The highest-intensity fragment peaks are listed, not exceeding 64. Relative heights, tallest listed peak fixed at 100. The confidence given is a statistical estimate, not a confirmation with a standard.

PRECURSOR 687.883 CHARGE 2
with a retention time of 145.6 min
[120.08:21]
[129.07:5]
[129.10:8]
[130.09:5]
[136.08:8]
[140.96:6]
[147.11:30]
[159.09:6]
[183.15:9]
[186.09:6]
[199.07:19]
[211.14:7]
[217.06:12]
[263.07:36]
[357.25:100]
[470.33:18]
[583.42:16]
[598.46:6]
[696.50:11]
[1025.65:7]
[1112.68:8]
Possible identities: {"M(+15.99)DSTDLILLPLK": "confident, 99%"}
Molecular formula: C61H107N13O20S
Calculated mass: 1373.7476 Da
Bonds covered: 7 of 11
Observed mass: 1373.751 Da
Order not fixed by the main ion series: M1-D2, T4-L6, P10-L11
Fragment ions: 357.25: y3, 263.07: b2, 147.11: y1, 199.07: b2-CH4SO, 470.33: y4, 583.42: y5, 696.50: y6, 183.15: int(LP-CO), 1112.68: y10, 129.10: y1-H2O, 1025.65: y9, 211.14: int(LP), 130.09: y1-NH3

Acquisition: The sample derives from Saccharomyces cerevisiae. Recorded for this sample: material: whole cell lysate, affinity pulldown eluate; medium: YPD; time: mid-exponential phase. enzyme=trypsin. The mass spectrometer was Q Exactive.